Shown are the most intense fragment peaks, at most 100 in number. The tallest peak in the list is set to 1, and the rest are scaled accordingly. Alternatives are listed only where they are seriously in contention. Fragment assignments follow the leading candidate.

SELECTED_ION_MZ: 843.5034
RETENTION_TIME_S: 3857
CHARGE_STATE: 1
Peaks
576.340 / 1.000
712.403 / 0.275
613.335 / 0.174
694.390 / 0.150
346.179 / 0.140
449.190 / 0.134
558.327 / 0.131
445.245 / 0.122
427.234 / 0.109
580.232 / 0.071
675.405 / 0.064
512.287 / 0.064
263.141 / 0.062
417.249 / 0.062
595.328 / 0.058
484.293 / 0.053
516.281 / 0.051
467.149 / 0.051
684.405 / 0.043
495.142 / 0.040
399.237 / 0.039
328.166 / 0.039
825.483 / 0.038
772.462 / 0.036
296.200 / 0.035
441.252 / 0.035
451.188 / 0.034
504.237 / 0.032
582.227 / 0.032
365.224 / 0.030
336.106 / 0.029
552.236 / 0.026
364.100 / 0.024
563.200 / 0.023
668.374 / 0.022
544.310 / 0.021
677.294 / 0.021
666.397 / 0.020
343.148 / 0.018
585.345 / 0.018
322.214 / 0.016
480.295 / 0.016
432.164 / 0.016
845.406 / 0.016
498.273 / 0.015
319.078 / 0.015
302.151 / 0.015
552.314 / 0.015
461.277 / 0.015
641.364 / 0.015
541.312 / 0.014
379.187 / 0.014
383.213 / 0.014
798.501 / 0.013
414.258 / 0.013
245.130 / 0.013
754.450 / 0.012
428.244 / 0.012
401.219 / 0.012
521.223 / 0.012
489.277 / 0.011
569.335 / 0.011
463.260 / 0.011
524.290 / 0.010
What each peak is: y_5 at 576.340; y_6 at 675.405; y_7 at 772.462; b_5 at 512.287; b_6 at 613.335; b_7 at 712.403; y_4-18 at 461.277; y_5-18 at 558.327; y_7-18 at 754.450; b_6-18 at 595.328; b_7-18 at 694.390; a_5 at 484.293; a_6 at 585.345; a_7 at 684.405; precursor-18 at 825.483; internal PF at 245.130; internal PFT-18 at 328.166; internal PFT at 346.179; internal PVPF at 441.252; internal VPFT at 445.245; internal PVPFTV at 641.364
Call: APVPFTVL
Probability: 99%
Runners-up: none
PTMs: none | Share of listed intensity explained: 66% | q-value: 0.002 | Neutral mass: 842.496 Da | Stretches of unproven order: P4-F5

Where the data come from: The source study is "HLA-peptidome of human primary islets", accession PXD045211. This sample is of Homo sapiens origin. The sample: material: pancreatic islets; clinical group: non-diabetic donor; treatment: none (untreated); extract: HLA class I-bound peptides (W6/32 immunoprecipitation). Was there a digestion step? No, the peptides were measured without protease treatment. Acquisition was done on timsTOF SCP.